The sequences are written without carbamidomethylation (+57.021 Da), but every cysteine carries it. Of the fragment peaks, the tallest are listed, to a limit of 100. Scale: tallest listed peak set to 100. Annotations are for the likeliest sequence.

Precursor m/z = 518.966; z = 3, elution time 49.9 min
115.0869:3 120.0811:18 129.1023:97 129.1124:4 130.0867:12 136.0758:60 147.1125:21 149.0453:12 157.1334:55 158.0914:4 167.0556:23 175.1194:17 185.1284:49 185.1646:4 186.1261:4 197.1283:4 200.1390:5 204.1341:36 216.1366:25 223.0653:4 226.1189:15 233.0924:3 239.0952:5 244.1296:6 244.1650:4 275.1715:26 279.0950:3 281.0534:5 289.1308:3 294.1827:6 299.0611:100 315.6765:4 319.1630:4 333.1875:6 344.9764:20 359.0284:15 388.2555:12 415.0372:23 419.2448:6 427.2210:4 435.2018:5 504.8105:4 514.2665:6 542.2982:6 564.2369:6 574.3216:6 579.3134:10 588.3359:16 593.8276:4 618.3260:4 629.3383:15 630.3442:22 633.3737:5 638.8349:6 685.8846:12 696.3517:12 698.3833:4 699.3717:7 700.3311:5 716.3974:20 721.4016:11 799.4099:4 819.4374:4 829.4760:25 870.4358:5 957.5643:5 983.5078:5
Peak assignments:
mz,ion
147.1125,y1
204.1341,y2
275.1715,y3
388.2555,y4
588.3359,y6
716.3974,y7
829.4760,y8
957.5643,y9
593.8276,y11^2
629.3383,y12^2
685.8846,y13^2
721.4016,y14^2
185.1284,b2
129.1023,y1-H2O
130.0867,y1-NH3
698.3833,y7-H2O
699.3717,y7-NH3
157.1334,a2
First choice: IALANDKIQAEIAGK 0.99
Molecular formula: C68H119N19O22
Share of listed intensity explained: 44%
Bonds covered: 12 of 14
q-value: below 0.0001
Neutral mass: 1553.876 Da
Order not fixed by the main ion series: N5-D6, A10-E11

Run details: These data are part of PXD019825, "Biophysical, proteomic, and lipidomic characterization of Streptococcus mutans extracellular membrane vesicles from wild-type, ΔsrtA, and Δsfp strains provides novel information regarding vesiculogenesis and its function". Taxonomy: Streptococcus mutans serotype C. Sample details: material: cytoplasmic membrane; medium: Terleckyj defined medium; genotype: srtA deletion. The protease used was trypsin. Mass spectrometer: Q Exactive HF.